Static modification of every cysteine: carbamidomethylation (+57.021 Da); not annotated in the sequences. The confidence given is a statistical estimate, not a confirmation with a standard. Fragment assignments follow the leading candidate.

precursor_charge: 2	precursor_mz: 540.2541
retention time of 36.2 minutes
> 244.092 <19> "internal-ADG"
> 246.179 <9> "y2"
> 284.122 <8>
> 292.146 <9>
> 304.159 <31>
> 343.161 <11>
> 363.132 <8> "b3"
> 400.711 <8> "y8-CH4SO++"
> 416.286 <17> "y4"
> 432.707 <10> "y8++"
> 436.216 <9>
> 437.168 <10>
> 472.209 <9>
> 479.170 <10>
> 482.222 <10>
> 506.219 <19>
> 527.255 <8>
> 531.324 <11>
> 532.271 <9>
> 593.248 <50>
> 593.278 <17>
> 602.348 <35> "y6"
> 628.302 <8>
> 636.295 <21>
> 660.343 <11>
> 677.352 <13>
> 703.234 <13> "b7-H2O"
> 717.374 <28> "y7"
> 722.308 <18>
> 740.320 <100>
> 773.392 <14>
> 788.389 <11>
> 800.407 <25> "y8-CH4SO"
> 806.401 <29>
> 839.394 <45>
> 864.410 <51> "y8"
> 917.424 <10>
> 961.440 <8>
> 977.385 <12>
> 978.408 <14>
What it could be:
#1 TNM(ox)DADGLVK 99%
Modifications: oxidation on M3
Calculated monoisotopic mass: 1078.4965 Da
Share of listed intensity explained: 30%
Bonds covered: 5 of 9
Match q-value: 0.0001
From protein: Dihydrolipoyl dehydrogenase, mitochondrial (dld1, O00087)
Precursor neutral mass: 1078.494 Da
Residues whose order the peaks leave open: T1-N2, A5-D6, G7-L8, V9-K10

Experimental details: The biological source of the sample is Schizosaccharomyces pombe 927. Sample conditions: material: mitochondria; extract: anti-cMyc immunoprecipitate. Protease for the digest: trypsin. What were the spectra measured on? timsTOF Pro.